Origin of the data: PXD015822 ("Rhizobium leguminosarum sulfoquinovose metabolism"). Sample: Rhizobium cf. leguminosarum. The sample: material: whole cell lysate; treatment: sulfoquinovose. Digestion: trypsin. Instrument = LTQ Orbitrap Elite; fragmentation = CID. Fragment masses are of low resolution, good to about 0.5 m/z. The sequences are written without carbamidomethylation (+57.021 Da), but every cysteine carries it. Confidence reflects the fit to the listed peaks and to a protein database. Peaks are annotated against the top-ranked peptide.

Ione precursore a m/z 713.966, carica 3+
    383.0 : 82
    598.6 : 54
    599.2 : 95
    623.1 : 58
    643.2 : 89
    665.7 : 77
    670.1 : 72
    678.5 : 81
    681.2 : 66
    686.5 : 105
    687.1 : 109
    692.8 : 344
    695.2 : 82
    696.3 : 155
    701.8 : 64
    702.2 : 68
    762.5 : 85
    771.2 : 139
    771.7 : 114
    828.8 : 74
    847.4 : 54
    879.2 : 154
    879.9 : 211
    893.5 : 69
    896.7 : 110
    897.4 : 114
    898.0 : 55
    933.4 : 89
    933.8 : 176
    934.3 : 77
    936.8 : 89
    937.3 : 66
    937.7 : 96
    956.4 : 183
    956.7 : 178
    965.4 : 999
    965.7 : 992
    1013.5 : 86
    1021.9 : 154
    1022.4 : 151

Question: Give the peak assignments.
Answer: b4 at 383.0 | b6 at 599.2 | y12 2+ at 678.5 | b13 2+ at 692.8 | y13 2+ at 771.2 | y14 2+ at 828.8 | y15 2+ at 879.2 | y7 at 893.5 | y16 2+ at 936.8 | b9 at 956.4 | y17 2+ at 965.4 | y18 2+ at 1021.9

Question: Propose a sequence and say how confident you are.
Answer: PLGDTDWNGSGM[+15.9949]HCNFSTK
ID confidence: confident, 98%

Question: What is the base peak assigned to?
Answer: The ion y17 2+ accounts for m/z 965.4: the last 17 residues (GDTDWNGSGMHCNFSTK), charge 2+.

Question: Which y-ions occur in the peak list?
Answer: y7, y12, y13, y14, y15, y16, y17 and y18.

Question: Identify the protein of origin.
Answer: Glutamine synthetase (A4A59_00010, A0A154IS95, Rhizobium leguminosarum), residues 218 to 236; it is shared, with other genes numbering 21.

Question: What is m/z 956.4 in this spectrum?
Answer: The peak at m/z 956.4 belongs to b9, i.e. the first 9 residues (PLGDTDWNG), charge 1+.